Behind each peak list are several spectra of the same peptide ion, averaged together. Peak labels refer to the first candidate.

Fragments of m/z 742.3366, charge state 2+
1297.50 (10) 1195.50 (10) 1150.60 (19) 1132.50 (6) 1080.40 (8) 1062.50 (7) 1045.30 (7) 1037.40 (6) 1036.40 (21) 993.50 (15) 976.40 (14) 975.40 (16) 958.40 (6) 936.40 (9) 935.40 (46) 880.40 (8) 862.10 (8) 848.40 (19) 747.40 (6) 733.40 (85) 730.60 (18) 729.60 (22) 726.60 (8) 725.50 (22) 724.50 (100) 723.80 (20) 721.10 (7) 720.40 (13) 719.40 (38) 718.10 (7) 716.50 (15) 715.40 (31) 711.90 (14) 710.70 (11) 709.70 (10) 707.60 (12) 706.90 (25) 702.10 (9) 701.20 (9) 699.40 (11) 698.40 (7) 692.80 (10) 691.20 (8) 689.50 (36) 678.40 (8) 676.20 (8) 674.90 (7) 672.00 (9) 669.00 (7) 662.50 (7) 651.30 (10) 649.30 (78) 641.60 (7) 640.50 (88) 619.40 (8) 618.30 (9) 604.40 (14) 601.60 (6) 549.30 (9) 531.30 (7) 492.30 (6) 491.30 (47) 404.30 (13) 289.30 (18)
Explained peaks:
y2 +NR: 289.30
y3 +D: 404.30
y4 +S: 491.30
y5 +L: 604.40
y6 +D: 719.40
y7 +E: 848.40
y8 +S: 935.40
y9 +T: 1036.40
y10 +N: 1150.60
y11 +F: 1297.50
y11²⁺: 649.30
b5: 549.30
b8 +SED: 880.40
b9 +L: 993.50
b10 +S: 1080.40
b11 +D: 1195.50
y10-H2O: 1132.50
y11-H2O²⁺: 640.50
b5-H2O: 531.30
b6-H2O: 618.30
b7-H2O: 747.40
b10-H2O: 1062.50
prec-H2O²⁺: 733.40
y4 isotope: 492.30
y6 isotope: 720.40
y8 isotope: 936.40
y9 isotope: 1037.40
Proposed peptides:
#1 SVFNTSEDLSDNR: 99%
Modified residues: none
Formula: C60H94N18O26
Share of listed intensity explained: 53%
Bonds covered: 10 of 12
Protein: Histone-binding protein pcf3 (pcf3, Q9Y825)
Residues: 310-322
Taxon: Schizosaccharomyces pombe
Residues the ladder does not order: S1-V2, N12-R13

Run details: Taxonomy: Schizosaccharomyces pombe. The method of fragmentation was CID. Fragment m/z values are accurate only to about 0.5.